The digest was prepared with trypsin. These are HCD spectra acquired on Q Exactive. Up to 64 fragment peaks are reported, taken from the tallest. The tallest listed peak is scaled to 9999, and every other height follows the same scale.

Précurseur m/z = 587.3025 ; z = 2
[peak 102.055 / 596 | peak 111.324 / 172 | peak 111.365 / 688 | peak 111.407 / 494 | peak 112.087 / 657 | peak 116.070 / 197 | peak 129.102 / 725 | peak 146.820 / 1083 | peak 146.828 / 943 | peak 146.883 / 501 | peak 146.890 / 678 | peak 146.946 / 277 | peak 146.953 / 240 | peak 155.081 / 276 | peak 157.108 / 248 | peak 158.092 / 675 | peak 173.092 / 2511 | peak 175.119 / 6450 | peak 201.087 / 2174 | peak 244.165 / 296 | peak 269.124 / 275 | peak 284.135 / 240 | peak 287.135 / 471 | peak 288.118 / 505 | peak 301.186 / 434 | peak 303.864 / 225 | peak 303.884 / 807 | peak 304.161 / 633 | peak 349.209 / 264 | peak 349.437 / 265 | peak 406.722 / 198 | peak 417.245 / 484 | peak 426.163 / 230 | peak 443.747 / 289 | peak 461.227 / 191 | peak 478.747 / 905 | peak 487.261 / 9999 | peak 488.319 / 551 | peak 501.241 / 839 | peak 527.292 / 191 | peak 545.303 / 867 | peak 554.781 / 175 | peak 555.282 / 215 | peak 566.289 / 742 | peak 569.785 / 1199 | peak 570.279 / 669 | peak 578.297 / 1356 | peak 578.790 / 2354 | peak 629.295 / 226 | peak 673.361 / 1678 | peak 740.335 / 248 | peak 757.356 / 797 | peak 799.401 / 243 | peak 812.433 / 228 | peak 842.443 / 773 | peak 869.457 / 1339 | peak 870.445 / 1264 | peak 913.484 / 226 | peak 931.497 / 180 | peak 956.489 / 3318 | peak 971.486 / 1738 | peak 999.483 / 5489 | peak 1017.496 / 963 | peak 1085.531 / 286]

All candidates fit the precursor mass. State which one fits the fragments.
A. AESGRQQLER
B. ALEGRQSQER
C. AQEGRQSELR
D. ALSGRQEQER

AESGRQQLER, option A.

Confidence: very strong
Assignments: 102.055 [E immonium], 112.087 [R-NH3 immonium], 157.108 [y(1)-H2O+], 158.092 [y(1)-NH3+], 173.092 [a(2)+], 175.119 [y(1)+], 201.087 [b(2)+], 287.135 [y(2)-NH3+], 288.118 [b(3)+], 304.161 [y(2)+], 406.722 [y(6)-NH3++], 417.245 [y(3)+], 443.747 [y(7)++], 478.747 [y(8)-NH3++], 487.261 [y(8)++], 501.241 [b(5)+], 527.292 [y(4)-H2O+], 545.303 [y(4)+], 578.297 [prec-H2O++], 578.790 [prec-NH3++], 629.295 [b(6)+], 673.361 [y(5)+], 740.335 [b(7)-NH3+], 757.356 [b(7)+], 812.433 [y(6)-NH3+], 842.443 [a(8)+], 869.457 [y(7)-NH3+], 870.445 [b(8)+], 956.489 [y(8)-NH3+], 971.486 [a(9)+], 999.483 [b(9)+], 1085.531 [y(9)-NH3+]